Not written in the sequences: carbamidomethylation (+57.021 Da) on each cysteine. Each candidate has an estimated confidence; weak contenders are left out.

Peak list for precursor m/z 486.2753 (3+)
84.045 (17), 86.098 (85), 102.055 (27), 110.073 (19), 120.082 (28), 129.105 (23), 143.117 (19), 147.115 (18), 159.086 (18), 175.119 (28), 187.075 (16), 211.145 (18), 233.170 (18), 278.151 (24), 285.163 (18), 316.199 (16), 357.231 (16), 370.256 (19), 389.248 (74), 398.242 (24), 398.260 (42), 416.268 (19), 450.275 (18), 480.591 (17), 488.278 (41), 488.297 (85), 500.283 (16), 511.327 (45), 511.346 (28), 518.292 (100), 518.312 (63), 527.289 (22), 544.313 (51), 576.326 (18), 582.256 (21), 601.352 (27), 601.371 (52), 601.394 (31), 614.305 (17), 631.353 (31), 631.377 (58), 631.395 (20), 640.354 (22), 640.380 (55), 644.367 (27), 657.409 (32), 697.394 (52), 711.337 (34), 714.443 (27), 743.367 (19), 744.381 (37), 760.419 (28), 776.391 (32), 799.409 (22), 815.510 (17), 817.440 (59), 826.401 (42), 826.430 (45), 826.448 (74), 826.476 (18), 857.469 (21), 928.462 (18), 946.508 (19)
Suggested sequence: RQLLEGELETLR
ID confidence: almost certain, 99%
Explained intensity: 39%
From protein: Periplakin (PPL, O60437)
Location: 1473-1484
Neutral mass: 1455.804 Da
Peak labels: Imm-E-H2O 84.045 | Imm-L/I 86.098 | Imm-E 102.055 | y1 175.119 | b2 285.163 | a3 370.256 | y3 389.248 | parent-NH3+++ 480.591 | y4-H2O 500.283 | b4 511.327 | y4 518.292 | y5 631.377 | b5 640.380 | b6 697.394 | y6 760.419 | y7 817.440 | b7 826.448 | y8-H2O 928.462

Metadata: Taxon: Homo sapiens. Protease used: trypsin. Tandem mass spectra were obtained on TripleTOF 5600.